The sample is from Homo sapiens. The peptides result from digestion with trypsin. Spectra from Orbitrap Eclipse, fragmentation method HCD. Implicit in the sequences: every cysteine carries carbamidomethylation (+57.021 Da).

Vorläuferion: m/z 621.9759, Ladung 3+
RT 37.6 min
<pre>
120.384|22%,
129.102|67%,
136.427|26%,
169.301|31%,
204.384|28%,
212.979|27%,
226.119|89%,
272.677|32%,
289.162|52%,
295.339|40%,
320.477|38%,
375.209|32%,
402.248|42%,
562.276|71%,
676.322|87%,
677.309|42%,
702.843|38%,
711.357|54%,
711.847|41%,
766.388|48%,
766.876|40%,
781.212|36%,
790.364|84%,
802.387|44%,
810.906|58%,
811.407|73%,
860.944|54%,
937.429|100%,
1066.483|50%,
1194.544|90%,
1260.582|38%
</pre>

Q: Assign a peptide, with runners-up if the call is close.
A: GSVAQKVQEFNNCLNR
Probability: 99%

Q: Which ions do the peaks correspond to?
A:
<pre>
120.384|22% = unknown,
129.102|67% = unknown,
136.427|26% = unknown,
169.301|31% = unknown,
204.384|28% = unknown,
212.979|27% = unknown,
226.119|89% = b3-H2O,
272.677|32% = unknown,
289.162|52% = y2,
295.339|40% = unknown,
320.477|38% = unknown,
375.209|32% = unknown,
402.248|42% = y3,
562.276|71% = y4,
676.322|87% = y5,
677.309|42% = unknown,
702.843|38% = y11-NH3++,
711.357|54% = y11++,
711.847|41% = unknown,
766.388|48% = y12-H2O++,
766.876|40% = y12-NH3++,
781.212|36% = unknown,
790.364|84% = y6,
802.387|44% = y13-NH3++,
810.906|58% = y13++,
811.407|73% = y13++ iso1,
860.944|54% = unknown,
937.429|100% = y7,
1066.483|50% = y8,
1194.544|90% = y9,
1260.582|38% = unknown
</pre>

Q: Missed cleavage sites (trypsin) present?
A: 1 missed, following K6.

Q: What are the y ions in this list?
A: y2, y3, y4, y5, y6, y7, y8, y9, y11 and y13.

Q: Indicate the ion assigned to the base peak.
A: It is y7 at m/z 937.429: the last 7 residues (FNNCLNR), charge 1+.